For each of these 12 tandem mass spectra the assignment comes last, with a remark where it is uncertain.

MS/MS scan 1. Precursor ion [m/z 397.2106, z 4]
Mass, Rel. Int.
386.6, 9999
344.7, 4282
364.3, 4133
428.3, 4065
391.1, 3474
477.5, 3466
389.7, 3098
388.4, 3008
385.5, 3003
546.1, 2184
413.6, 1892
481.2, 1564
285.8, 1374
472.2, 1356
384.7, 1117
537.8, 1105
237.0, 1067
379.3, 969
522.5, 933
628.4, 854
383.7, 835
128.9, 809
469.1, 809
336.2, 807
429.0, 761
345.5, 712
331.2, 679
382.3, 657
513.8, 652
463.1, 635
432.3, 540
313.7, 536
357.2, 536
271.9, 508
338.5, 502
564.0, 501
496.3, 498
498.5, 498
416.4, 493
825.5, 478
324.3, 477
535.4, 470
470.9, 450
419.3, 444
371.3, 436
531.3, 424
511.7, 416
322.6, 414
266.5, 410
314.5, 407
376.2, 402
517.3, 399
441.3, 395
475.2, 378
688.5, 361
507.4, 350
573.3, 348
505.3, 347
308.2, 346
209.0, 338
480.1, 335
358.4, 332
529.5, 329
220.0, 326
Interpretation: unknown

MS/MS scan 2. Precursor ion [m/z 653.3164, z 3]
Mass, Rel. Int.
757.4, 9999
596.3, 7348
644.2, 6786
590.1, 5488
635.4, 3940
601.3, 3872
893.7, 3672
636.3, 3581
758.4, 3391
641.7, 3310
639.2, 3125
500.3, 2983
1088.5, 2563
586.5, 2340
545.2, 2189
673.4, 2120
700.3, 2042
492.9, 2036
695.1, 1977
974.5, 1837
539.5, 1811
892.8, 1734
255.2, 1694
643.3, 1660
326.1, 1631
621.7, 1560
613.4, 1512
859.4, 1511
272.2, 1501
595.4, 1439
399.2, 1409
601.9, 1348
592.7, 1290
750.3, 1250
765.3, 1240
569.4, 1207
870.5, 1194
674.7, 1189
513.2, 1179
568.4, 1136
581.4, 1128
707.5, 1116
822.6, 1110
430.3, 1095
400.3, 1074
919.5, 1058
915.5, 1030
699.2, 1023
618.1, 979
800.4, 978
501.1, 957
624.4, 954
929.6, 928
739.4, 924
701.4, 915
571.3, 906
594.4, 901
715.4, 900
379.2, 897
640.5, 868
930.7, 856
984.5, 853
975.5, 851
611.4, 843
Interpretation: IKHPNS[+79.9663]IEYKGC[+57.0215]YLR (0.65); IKHPNSIEY[+79.9663]KGC[+57.0215]YLR (0.20); other (0.15)
Same sequence; the site is what is uncertain.
Fragment matches (top candidate): b3 or b6²⁺ (379.2); b8²⁺ (500.3); y9²⁺ (601.3); y4 (611.4); b6-H2O (739.4); b6 (757.4); b6 isotope (758.4); b7 (870.5); y8 (1088.5)

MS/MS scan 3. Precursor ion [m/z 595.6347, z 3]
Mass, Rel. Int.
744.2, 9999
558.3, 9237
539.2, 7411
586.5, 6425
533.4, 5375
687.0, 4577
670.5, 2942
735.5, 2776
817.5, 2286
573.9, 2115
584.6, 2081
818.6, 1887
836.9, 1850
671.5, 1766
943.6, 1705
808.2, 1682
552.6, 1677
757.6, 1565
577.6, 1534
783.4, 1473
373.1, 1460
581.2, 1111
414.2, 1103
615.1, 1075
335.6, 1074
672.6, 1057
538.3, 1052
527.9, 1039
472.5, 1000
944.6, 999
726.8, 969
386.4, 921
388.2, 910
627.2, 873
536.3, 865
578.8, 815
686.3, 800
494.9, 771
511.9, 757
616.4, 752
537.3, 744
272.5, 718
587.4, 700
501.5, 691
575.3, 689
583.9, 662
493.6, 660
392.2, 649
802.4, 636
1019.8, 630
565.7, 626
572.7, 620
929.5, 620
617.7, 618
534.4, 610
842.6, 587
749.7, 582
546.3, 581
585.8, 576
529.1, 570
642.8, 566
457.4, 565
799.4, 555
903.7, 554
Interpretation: LGKDSNNLC[+57.0215]LHFNPR (0.99)
Fragment matches: y3 (386.4); b4 (414.2); y7²⁺ (472.5); b5 (501.5); y4 (533.4); y4 isotope (534.4); y13³⁺ (539.2); b10²⁺ or y14³⁺ (558.3); b11²⁺ (627.2); y10²⁺ (642.8); y5 (670.5); y11²⁺ (686.3); y12²⁺ (744.2); b13²⁺ (757.6); y6 (783.4); y13²⁺ (808.2); y14²⁺ (836.9); b8 (842.6); y7 (943.6); y7 isotope (944.6)

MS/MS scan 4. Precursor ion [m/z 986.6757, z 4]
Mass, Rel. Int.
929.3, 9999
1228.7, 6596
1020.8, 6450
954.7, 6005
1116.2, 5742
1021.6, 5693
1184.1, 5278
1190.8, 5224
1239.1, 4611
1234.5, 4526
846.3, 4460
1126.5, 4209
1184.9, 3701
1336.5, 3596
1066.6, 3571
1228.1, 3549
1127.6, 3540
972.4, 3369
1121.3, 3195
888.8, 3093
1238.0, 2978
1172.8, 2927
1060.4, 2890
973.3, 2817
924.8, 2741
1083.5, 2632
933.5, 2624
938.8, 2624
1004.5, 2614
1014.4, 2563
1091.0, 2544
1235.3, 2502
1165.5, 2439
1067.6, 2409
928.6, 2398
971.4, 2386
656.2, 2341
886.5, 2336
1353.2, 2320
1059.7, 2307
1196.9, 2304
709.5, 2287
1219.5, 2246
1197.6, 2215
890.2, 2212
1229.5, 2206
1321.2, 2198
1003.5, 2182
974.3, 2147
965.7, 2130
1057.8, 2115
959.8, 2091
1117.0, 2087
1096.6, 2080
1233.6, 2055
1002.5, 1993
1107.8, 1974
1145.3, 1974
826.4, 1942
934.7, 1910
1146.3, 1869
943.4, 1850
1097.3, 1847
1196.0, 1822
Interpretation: none found

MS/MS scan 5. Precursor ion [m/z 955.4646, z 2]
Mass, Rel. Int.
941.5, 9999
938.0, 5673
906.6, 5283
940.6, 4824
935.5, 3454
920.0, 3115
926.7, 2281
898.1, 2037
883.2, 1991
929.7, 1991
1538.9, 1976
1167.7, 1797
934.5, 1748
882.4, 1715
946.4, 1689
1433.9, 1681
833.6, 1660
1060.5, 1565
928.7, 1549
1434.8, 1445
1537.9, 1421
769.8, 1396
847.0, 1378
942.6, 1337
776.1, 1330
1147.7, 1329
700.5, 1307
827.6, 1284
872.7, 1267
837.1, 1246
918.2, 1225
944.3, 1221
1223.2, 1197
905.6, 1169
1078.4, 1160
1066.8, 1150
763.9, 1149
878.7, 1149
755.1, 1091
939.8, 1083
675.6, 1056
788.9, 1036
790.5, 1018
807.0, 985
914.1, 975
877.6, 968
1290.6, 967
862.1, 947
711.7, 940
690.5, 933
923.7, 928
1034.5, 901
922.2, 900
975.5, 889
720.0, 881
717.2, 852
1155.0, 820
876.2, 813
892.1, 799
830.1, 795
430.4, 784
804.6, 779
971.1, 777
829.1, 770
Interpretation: unidentified

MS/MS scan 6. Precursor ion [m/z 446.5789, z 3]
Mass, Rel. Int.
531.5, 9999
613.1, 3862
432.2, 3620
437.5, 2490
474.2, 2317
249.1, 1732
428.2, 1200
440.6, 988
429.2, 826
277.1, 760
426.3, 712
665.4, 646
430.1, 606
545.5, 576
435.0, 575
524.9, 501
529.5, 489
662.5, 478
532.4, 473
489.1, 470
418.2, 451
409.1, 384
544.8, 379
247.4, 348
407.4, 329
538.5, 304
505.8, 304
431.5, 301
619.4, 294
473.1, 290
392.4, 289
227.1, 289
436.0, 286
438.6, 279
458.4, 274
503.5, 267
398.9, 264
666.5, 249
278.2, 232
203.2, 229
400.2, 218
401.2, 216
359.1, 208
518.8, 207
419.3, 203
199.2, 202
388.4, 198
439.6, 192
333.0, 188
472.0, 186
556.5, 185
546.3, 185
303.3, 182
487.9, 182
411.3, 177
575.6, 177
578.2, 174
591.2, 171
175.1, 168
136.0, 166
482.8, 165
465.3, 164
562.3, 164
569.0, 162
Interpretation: unidentified

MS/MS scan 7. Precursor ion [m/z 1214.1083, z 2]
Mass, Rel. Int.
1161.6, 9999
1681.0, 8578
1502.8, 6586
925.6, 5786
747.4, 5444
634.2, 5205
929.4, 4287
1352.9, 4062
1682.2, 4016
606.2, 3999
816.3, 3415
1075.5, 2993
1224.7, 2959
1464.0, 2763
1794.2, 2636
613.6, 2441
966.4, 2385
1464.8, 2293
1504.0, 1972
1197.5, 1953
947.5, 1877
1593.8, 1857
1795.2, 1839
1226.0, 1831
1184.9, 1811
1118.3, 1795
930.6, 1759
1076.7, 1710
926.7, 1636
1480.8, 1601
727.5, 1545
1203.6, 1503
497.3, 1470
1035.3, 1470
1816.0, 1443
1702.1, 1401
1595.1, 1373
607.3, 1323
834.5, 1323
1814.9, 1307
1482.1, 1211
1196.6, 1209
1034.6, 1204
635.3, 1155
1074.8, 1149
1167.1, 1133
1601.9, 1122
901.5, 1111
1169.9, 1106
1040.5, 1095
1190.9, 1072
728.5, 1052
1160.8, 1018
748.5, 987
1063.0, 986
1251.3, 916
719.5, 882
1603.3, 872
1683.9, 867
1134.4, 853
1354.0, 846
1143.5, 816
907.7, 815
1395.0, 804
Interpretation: [-17.0265]-C[+57.0215]SEHHISIQKPSDVVNPLDLR (0.99)
Fragment matches: b4 (497.3); a5 (606.2); y5 (613.6); b5 (634.2); b5 isotope (635.3); y6 (727.5); b6 (747.4); b6 isotope (748.5); b7-H2O (816.3); y8 (925.6); y8 isotope (926.7); b8-H2O (929.4); b8 (947.5); y17²⁺ (966.4); y18²⁺ (1034.6); y9 (1040.5); b9 (1075.5); b9 isotope (1076.7); b10 (1203.6); y11 (1224.7); y12 (1352.9); y12 isotope (1354.0); y13 (1480.8); b13 (1502.8); b14 (1601.9); y15 (1681.0); y15 isotope (1682.2); b15-NH3 (1683.9); y16 (1794.2); y16 isotope (1795.2); b16 (1814.9); b16 isotope (1816.0)

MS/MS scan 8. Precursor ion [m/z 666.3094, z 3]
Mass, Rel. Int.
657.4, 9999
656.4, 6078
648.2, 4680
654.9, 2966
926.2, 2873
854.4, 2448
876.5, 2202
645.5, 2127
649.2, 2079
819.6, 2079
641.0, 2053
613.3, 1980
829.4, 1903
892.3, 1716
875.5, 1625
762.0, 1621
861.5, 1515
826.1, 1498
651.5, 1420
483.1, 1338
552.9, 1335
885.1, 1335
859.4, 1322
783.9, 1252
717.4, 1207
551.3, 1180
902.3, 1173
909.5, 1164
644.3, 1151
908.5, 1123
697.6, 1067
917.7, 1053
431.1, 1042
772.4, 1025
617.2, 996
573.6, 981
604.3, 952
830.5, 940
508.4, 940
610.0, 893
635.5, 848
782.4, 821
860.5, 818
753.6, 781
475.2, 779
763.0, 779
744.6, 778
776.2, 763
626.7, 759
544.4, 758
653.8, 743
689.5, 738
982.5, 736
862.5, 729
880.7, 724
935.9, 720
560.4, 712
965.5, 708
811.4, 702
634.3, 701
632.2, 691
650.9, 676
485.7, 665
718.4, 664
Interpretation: C[+57.0215]T[+79.9663]PHYIRC[+57.0215]IKPNETK (0.90)
Fragment matches: y9²⁺ (573.6); b10-H3PO4²⁺ (656.4); b12-H3PO4²⁺ (762.0); y7 (829.4); y7 isotope (830.5); b13²⁺ (875.5); b14²⁺ (926.2)

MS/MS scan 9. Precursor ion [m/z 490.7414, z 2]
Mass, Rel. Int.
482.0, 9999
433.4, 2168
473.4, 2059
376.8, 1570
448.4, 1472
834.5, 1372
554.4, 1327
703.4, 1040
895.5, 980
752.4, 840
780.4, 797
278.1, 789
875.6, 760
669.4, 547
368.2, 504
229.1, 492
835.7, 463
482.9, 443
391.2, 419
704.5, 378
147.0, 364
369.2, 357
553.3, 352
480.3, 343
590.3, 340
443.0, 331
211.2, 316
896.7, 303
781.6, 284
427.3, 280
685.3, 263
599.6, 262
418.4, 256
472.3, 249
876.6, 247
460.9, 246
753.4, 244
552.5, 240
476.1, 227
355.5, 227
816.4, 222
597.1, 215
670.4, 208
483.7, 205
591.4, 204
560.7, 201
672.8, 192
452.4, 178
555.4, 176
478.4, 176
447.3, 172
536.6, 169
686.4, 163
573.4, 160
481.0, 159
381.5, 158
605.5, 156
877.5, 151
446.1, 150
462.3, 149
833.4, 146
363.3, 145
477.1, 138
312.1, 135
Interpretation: no reliable match

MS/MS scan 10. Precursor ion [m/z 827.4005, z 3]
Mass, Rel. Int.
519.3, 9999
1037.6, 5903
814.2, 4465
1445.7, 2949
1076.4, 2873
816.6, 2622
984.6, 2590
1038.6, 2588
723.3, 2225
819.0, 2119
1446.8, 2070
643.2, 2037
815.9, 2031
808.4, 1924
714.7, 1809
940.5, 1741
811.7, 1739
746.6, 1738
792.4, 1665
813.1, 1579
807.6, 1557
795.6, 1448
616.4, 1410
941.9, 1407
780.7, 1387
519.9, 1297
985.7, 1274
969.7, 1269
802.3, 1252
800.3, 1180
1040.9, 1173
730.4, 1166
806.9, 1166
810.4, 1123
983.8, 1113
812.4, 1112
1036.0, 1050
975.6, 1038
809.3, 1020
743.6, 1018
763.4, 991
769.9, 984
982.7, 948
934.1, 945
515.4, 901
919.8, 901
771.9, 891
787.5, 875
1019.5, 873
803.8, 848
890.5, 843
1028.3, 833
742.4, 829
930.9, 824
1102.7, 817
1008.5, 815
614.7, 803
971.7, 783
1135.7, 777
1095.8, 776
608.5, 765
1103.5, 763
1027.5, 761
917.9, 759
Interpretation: no peptide assigned

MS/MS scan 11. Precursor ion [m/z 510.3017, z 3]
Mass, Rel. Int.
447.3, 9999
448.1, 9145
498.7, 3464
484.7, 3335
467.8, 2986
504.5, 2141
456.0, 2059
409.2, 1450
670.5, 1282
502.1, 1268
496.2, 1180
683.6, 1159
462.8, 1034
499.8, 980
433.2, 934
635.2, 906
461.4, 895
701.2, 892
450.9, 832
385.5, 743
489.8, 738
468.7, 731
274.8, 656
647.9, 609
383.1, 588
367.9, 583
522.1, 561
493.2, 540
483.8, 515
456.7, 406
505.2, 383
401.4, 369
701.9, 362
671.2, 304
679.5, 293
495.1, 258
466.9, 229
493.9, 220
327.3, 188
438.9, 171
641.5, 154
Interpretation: unknown

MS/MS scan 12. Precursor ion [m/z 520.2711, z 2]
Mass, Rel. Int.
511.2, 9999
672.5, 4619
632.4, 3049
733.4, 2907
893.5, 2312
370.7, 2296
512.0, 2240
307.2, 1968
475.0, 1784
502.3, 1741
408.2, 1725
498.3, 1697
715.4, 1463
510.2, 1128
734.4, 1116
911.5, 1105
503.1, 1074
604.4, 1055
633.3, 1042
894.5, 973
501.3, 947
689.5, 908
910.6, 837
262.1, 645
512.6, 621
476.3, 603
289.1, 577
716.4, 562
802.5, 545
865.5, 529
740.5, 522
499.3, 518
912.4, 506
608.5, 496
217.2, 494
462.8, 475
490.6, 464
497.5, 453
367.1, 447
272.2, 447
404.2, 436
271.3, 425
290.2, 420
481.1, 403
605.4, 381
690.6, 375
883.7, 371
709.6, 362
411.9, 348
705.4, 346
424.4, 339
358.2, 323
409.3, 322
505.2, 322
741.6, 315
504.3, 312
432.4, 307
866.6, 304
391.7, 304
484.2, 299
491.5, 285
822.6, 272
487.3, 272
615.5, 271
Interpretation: RQFSITC[+57.0215]K (0.98)
Fragment matches: y2-H2O (289.1); y2 (307.2); a3 (404.2); y3 (408.2); y3 isotope (409.3); b3 (432.4); b4-H2O (501.3); b4-NH3 (502.3); parent-H2O²⁺ (511.2); a5 (604.4); b5 (632.4); b5 isotope (633.3); a6 (705.4); b6-H2O (715.4); b6 (733.4); b6 isotope (734.4); b7 (893.5); b7 isotope (894.5)

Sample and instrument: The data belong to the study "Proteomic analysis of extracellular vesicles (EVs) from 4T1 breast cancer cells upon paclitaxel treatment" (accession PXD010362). Sample: Mus musculus. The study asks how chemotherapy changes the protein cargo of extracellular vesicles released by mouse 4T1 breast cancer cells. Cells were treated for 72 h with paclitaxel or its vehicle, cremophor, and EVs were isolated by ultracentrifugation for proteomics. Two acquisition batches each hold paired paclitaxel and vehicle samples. Acquired on LTQ Orbitrap Elite. Fragment tolerance: 0.5 m/z.